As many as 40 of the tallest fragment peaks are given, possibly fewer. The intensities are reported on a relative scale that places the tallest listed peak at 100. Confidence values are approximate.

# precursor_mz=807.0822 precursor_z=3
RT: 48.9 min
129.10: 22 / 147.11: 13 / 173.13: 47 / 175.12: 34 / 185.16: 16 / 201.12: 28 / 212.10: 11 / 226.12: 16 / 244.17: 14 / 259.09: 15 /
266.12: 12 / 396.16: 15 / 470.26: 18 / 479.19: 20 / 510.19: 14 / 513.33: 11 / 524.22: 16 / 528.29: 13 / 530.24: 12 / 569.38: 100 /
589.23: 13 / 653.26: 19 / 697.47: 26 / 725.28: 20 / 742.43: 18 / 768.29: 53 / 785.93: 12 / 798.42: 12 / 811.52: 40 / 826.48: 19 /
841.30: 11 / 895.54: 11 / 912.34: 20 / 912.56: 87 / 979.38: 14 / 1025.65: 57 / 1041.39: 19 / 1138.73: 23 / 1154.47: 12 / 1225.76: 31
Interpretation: (carb)-SQHQEDPNNTSLLTNKPALLR (99%)
Formula: C101H167N33O36
Intensity explained: 71%
Bonds covered: 13 of 20
Protein match: Nipped-B-like protein (NIPBL, Q6KC79)
Observed mass: 2418.225 Da
Annotation: 173.13 int SL-CO | 175.12 y1 | 201.12 int SL | 212.10 int PN | 266.12 int QH | 396.16 b3 | 510.19 int HQED | 513.33 y9^2+ | 524.22 b4 | 569.38 y5 | 589.23 b10-NH3^2+ | 653.26 b5 | 697.47 y6 | 768.29 b6 | 811.52 y7 | 826.48 y15^2+ | 895.54 y8-NH3 | 912.56 y8 | 979.38 b8 | 1025.65 y9 | 1138.73 y10 | 1225.76 y11

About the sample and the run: Source organism: Homo sapiens. Sample conditions: clinical group: histologically normal; time: adult; material: CD4+ T cells; extract: basic reversed-phase peptide fractionation; method: basic reversed-phase fractionation, LTQ Orbitrap Elite; fraction: 12. The sample was digested using trypsin. Fragmented using HCD.